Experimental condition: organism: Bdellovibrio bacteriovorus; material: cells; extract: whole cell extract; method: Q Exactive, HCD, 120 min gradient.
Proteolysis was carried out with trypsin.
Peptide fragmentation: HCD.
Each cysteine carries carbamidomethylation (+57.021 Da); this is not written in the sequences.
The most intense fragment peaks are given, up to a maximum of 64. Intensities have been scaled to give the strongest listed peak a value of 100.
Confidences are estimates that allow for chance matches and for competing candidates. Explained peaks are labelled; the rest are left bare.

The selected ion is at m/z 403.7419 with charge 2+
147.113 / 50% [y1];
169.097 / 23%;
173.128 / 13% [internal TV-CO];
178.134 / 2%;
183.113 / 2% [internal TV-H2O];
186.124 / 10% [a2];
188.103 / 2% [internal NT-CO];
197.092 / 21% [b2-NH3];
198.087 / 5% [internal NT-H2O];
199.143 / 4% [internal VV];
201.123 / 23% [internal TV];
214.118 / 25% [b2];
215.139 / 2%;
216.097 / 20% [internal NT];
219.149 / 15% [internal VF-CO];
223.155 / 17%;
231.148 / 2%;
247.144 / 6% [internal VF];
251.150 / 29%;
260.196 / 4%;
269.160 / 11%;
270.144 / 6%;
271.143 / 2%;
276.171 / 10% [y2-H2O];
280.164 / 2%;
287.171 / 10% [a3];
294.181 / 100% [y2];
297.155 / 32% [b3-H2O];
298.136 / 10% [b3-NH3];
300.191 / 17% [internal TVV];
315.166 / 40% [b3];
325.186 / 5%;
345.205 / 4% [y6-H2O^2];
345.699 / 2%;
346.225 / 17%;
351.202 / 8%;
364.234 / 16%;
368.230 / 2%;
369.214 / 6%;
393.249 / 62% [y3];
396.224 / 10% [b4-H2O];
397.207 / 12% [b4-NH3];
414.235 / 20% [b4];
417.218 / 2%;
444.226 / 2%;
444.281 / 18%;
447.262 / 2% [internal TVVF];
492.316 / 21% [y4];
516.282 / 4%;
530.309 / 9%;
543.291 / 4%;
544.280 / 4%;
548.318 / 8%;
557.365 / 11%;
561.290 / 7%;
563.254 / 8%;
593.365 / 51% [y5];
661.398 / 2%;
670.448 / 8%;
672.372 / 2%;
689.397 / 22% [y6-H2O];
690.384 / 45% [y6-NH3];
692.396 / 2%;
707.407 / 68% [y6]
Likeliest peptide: VNTVVFK
Probability correct: 99%
Mods: none
Molecular formula: C38H63N9O10
Calculated monoisotopic mass: 805.4698 Da
Intensity explained: 75%
Bond coverage: 6 of 6
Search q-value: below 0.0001
From protein: Large ribosomal subunit protein bL31B (rpmE2, Q6MRL0)